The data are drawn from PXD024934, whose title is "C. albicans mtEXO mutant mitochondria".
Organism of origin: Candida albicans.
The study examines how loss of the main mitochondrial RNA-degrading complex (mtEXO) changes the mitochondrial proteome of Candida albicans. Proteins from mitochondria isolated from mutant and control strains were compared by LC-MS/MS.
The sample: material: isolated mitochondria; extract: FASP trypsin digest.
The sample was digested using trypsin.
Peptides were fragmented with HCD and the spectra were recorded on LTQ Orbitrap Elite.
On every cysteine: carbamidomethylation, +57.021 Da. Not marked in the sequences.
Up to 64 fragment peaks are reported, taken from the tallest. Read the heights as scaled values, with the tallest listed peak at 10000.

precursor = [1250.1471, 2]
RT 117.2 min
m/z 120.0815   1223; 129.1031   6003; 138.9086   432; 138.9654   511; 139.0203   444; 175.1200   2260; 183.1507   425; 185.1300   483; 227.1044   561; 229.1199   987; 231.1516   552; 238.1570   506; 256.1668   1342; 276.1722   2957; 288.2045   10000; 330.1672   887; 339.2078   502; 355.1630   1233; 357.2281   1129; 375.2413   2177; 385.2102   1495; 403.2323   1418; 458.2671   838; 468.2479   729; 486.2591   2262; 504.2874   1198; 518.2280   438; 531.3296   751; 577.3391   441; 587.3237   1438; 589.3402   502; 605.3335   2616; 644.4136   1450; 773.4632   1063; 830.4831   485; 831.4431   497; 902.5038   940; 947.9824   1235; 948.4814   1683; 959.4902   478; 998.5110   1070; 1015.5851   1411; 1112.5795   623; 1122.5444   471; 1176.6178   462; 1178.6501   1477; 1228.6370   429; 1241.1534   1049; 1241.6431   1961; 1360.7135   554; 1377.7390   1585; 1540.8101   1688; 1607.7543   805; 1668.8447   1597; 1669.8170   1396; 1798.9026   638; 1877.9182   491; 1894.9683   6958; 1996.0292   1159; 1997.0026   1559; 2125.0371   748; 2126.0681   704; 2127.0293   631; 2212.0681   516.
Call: FKVETPEQYQAYLEELKDIR
Certainty: 99%
Other possibilities: -
Modified residues: none
Monoisotopic mass: 2498.2693 Da
Precursor mass error: +4.1 ppm
Explained intensity: 73%
Bonds covered: 16 of 19
Source protein: Cytochrome c oxidase subunit 6, mitochondrial (COX6, A0A1D8PH08)
Location: 114-133
Protein's organism: Candida albicans
Neutral mass: 2498.280 Da
What each peak is: imm(F) at 120.0815; y1 at 175.1200; internal-PE at 227.1044; internal-VE at 229.1199; b2 at 276.1722; y2 at 288.2045; internal-VET at 330.1672; internal-PEQ at 355.1630; b3-H2O at 357.2281; b3 at 375.2413; y3 at 403.2323; internal-KVET at 458.2671; internal-ELKD at 486.2591; b4 at 504.2874; internal-PEQY at 518.2280; y4 at 531.3296; a5 at 577.3391; b5-H2O at 587.3237; b5 at 605.3335; y5 at 644.4136; y6 at 773.4632; y7 at 902.5038; y15++ at 947.9824; y15++ 13C at 948.4814; b8 at 959.4902; y16++ at 998.5110; y8 at 1015.5851; y18++ at 1112.5795; b9 at 1122.5444; y19++ at 1176.6178; y9 at 1178.6501; parent-H2O++ at 1241.1534; parent-NH3++ at 1241.6431; y11-NH3 at 1360.7135; y11 at 1377.7390; y12 at 1540.8101; y15 at 1894.9683; y16 at 1996.0292; y17 at 2125.0371